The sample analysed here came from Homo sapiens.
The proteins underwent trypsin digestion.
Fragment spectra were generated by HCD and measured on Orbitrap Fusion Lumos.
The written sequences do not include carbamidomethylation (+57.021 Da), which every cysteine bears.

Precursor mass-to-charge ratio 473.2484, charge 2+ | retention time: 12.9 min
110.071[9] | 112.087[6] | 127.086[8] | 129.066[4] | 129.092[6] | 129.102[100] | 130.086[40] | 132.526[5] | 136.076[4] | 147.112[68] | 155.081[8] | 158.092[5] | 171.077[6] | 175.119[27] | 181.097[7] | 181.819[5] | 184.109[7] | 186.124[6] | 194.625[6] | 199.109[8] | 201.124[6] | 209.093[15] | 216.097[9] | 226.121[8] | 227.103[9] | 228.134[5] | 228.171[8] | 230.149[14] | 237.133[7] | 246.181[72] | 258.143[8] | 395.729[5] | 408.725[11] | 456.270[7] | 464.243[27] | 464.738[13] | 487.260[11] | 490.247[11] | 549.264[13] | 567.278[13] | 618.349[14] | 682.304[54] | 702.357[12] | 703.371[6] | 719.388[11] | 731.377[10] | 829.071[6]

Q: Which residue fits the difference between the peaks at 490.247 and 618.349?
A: Delta = 128.102; match: lysine (K) (residue mass 128.095).

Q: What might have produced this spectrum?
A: EPTKEDVK
Certainty: firm
Other contenders: none

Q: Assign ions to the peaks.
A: y1 = 147.112 | y2 = 246.181 | y4 = 490.247 | y5 = 618.349 | y6 = 719.388 | y7^2+ = 408.725 | b2 = 227.103 | y1-18 = 129.102 | y1-17 = 130.086 | y2-18 = 228.171 | y6-17 = 702.357 | b2-18 = 209.093 | b5-18 = 567.278 | b6-18 = 682.304 | a2 = 199.109 | precursor-18^2+ = 464.243 | precursor-17^2+ = 464.738 | internal TK = 230.149 | internal KE = 258.143

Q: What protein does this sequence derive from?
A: Large ribosomal subunit protein mL62 (MRPL58, Q14197), residues 167 to 174.

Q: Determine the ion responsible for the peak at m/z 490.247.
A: You are looking at y4 at m/z 490.247, which corresponds to the last 4 residues (EDVK), charge 1+.

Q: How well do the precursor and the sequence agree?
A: The mass error is +0.8 ppm, as the calculated m/z is 473.2480.